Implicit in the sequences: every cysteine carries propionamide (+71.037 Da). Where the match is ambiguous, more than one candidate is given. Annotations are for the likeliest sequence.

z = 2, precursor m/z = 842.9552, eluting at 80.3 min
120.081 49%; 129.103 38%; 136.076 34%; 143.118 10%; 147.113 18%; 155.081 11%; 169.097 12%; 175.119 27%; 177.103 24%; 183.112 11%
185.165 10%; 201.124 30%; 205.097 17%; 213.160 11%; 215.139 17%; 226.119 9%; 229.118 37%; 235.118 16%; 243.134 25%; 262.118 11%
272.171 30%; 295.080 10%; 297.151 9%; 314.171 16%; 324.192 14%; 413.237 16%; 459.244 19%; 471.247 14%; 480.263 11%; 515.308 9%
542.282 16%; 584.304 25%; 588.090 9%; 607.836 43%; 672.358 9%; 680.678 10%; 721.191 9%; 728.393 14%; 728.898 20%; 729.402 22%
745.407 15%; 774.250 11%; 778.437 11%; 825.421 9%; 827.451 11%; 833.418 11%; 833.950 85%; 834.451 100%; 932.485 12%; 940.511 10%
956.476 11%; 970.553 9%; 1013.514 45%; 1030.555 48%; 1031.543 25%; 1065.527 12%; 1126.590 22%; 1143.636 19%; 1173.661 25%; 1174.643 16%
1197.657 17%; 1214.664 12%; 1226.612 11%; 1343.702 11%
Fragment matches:
175.119 → y1 +R
272.171 → y2 +P
515.308 → y4 +SR
745.407 → y6 +MV
1030.555 → y9 +GEV
1143.636 → y10 +L
1214.664 → y11 +A
607.836 → y11^2
1343.702 → y12 +E
672.358 → y12^2
728.898 → y13^2 +L
778.437 → y14^2 +V
229.118 → b2 +EV
471.247 → b4 +LE
542.282 → b5 +A
940.511 → b9
728.393 → y6-NH3
827.451 → y7-NH3
1013.514 → y9-NH3
1126.590 → y10-NH3
1197.657 → y11-NH3
324.192 → b3-H2O
201.124 → a2
833.950 → parent-H2O^2
834.451 → parent-NH3^2
185.165 → int. VL-CO
213.160 → int. VL
215.139 → int. LE-CO
243.134 → int. LE
314.171 → int. LEA
413.237 → int. VLEA
729.402 → y13^2 iso1
Match: EVLEALGEVMVSRPR 0.99
Precursor mass error: -1.2 ppm; Backbone bonds with an ion: 10 of 14; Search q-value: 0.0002; Taxon: Homo sapiens; Precursor neutral mass: 1683.896 Da

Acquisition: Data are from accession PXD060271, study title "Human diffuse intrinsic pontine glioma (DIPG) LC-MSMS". The sample was taken from Homo sapiens. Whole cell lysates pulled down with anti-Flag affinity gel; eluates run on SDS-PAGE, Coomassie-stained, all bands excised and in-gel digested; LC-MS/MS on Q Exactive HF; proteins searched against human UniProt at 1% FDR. The protease here was trypsin. How were the spectra acquired? On Q Exactive HF, using HCD.